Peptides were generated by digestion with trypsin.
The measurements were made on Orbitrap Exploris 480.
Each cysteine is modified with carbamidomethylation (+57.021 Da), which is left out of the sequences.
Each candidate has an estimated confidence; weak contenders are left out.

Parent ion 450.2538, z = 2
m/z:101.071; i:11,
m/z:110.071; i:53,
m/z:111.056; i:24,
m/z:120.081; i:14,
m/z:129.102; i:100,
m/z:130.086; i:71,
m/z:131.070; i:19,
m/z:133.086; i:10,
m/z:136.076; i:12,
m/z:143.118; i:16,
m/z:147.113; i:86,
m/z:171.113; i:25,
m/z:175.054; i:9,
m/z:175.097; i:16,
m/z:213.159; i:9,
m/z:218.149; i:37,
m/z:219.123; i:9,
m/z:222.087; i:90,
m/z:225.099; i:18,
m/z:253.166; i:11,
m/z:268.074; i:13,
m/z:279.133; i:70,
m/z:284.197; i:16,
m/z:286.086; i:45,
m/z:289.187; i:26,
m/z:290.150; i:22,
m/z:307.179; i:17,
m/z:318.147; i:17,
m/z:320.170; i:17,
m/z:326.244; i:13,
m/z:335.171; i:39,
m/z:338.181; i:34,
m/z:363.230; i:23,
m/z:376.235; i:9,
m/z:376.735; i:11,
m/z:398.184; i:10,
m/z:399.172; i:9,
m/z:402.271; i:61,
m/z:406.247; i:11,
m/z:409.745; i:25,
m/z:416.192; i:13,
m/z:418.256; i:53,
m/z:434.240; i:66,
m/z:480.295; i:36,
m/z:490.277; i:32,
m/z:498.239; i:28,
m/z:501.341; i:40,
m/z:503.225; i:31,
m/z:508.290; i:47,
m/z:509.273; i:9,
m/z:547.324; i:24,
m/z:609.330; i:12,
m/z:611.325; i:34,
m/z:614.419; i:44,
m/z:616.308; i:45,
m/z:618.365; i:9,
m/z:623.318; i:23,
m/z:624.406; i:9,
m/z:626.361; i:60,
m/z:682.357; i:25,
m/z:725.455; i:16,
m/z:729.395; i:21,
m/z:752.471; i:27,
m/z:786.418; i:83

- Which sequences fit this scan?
  IGIISHPY, 99%

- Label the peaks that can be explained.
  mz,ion
110.071,imm(H)
136.076,imm(Y)
143.118,a2
171.113,b2
279.133,y2
284.197,b3
320.170,internal-ISH-H2O
338.181,internal-ISH
398.184,y3-H2O
416.192,y3
503.225,y4
616.308,y5
729.395,y6
786.418,y7

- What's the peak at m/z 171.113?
  m/z 171.113 represents b2, namely the first 2 residues (IG), charge 1+.